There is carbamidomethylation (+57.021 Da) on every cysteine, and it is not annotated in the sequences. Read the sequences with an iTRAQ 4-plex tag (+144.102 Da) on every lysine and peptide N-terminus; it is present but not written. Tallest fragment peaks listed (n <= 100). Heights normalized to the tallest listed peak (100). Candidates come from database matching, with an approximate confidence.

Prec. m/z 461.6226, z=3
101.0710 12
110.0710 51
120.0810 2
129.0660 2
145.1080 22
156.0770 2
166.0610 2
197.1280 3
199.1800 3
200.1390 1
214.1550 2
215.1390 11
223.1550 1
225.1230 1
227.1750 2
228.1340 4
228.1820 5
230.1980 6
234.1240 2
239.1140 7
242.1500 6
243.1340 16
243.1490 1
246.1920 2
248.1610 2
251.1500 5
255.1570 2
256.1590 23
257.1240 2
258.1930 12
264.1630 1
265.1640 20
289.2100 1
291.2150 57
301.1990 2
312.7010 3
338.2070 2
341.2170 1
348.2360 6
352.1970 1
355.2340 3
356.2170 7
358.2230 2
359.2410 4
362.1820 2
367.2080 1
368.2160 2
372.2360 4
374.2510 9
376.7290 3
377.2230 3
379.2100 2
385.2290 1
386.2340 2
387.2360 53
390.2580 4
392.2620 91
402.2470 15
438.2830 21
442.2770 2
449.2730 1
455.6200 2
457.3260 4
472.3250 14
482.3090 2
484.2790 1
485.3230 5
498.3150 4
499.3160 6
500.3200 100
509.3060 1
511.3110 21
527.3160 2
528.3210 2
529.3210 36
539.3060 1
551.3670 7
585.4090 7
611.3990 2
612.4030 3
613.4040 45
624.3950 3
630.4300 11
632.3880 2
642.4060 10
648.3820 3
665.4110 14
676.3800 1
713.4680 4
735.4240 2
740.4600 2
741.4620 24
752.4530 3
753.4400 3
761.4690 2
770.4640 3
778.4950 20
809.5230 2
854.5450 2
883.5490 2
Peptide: LEILQIHTK
Estimated confidence: confident
Formula: C58[13C]6H111N15[15N]2O16 | Calculated monoisotopic mass: 1381.8537 Da | Share of listed intensity explained: 79% | Bonds covered: 8 of 8 | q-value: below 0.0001 | From protein: Transitional endoplasmic reticulum ATPase (Vcp, Q01853) | Species: Mus musculus | Precursor neutral mass: 1381.846 Da | Order not fixed by the main ion series: none
Peak assignments: 291.22 y1 | 392.26 y2 | 529.32 y3 | 265.16 y3(2+) | 642.41 y4 | 770.46 y5 | 883.55 y6 | 442.28 y6(2+) | 258.19 b1 | 387.24 b2 | 500.32 b3 | 613.40 b4 | 741.46 b5 | 854.55 b6 | 374.25 y2-H2O | 511.31 y3-H2O | 256.16 y3-H2O(2+) | 624.40 y4-H2O | 312.70 y4-H2O(2+) | 752.45 y5-H2O | 753.44 y5-NH3 | 376.73 y5-H2O(2+) | 377.22 y5-NH3(2+) | 482.31 b3-H2O | 230.20 a1 | 359.24 a2 | 472.33 a3 | 585.41 a4 | 713.47 a5 | 455.62 parent-H2O(3+) | 199.18 internal IL-CO | 214.16 internal LQ-CO | 215.14 internal EI-CO | 223.16 internal IH-CO | 225.12 internal EI-H2O | 227.18 internal IL | 239.11 internal HT | 242.15 internal LQ | 243.13 internal EI | 251.15 internal IH | 338.21 internal EIL-H2O | 352.20 internal IHT | 355.23 internal ILQ | 356.22 internal EIL | 379.21 internal QIH | 484.28 internal EILQ | 101.07 imm(Q) | 110.07 imm(H) | 145.11 cleaved tag

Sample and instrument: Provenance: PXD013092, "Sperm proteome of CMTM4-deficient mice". The origin of the sample is Mus musculus. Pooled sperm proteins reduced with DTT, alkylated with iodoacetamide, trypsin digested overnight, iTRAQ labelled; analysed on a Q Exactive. Sample details: material: sperm; itraq mix: Cmtm4 knockout and wild type. Cleavage enzyme: trypsin. Recorded on Q Exactive.